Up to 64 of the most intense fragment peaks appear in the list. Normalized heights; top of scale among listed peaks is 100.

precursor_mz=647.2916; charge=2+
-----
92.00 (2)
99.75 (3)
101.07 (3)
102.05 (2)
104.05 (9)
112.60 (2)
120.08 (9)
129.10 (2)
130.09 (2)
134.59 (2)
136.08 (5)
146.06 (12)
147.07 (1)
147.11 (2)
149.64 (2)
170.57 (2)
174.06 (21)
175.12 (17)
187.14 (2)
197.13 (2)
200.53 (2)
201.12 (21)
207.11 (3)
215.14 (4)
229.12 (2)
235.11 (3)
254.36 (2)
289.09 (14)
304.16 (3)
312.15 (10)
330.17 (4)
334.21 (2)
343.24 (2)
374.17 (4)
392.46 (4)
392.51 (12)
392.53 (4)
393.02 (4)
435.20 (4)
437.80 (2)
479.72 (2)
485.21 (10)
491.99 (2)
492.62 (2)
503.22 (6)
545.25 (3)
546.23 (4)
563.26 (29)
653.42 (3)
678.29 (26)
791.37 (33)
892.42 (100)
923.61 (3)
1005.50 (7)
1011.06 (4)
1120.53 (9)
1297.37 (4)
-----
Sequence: (ac)-MDITLDQMER (prob. 99%)
Molecular formula: C52H88N14O20S2 | Precursor error: -4.2 ppm | Explained intensity: 79% | Bonds covered: 9 of 9 | Order taken from the database: none
Assignments:
175.12: y1
304.16: y2
435.20: y3
563.26: y4
678.29: y5
791.37: y6
892.42: y7
1005.50: y8
1120.53: y9
174.06: b1
289.09: b2
503.22: b4
545.25: y4-H2O
546.23: y4-NH3
485.21: b4-H2O
146.06: a1
374.17: a3
187.14: internal IT-CO
197.13: internal IT-H2O
201.12: internal DI-CO
215.14: internal IT
229.12: internal DI
312.15: internal DIT-H2O
330.17: internal DIT
101.07: imm. Q
102.05: imm. E
104.05: imm. M

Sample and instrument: organism=Schistosoma mansoni. Recorded for this sample: material: esophageal fragment of adult worm; time: adult, 45 days after mouse infection. Proteins were subjected to digestion with trypsin. Which instrument? Q Exactive HF.